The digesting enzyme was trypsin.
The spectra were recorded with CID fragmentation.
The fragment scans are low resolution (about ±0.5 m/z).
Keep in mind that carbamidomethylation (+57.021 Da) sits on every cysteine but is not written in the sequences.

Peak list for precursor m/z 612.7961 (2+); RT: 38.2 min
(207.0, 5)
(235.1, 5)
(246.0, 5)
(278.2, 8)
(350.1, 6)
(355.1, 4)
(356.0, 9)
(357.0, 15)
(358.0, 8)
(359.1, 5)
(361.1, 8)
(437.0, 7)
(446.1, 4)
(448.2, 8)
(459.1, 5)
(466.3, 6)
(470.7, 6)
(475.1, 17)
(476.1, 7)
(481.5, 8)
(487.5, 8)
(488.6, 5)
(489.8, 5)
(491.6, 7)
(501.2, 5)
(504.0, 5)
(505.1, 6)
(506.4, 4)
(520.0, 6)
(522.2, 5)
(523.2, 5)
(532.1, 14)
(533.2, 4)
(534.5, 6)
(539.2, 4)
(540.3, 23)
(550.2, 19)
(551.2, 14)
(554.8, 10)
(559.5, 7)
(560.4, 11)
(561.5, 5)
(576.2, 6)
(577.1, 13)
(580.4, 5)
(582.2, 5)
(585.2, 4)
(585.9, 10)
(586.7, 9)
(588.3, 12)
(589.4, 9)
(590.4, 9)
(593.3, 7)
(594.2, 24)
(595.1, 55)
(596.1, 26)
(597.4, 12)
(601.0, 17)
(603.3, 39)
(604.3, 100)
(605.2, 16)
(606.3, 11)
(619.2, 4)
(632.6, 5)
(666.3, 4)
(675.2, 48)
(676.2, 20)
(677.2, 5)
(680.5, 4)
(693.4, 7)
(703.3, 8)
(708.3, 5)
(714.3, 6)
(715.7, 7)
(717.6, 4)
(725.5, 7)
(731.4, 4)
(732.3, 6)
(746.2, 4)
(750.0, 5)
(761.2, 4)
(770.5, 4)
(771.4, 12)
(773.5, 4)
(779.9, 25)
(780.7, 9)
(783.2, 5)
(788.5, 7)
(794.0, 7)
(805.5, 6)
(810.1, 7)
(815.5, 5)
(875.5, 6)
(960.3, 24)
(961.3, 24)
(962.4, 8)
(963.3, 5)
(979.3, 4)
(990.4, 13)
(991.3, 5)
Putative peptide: AYDSLSLNDAR (0.99)
Modifications: none
Calculated monoisotopic mass: 1223.5782 Da
Explained intensity: 24%
Cleavages seen: 9 of 10
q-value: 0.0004
Precursor neutral mass: 1223.578 Da
Residues the ladder does not order: A10-R11
Peak labels: 246.0 y2; 361.1 y3; 475.1 y4; 588.3 y5; 675.2 y6; 875.5 y8; 990.4 y9; 577.1 y10 2+; 235.1 b2; 350.1 b3; 437.0 b4; 550.2 b5; 979.3 b9; 532.1 b5-H2O; 619.2 b6-H2O; 732.3 b7-H2O; 961.3 b9-H2O; 207.0 a2; 476.1 y4 M+1; 533.2 b5-H2O M+1; 676.2 y6 M+1; 991.3 y9 M+1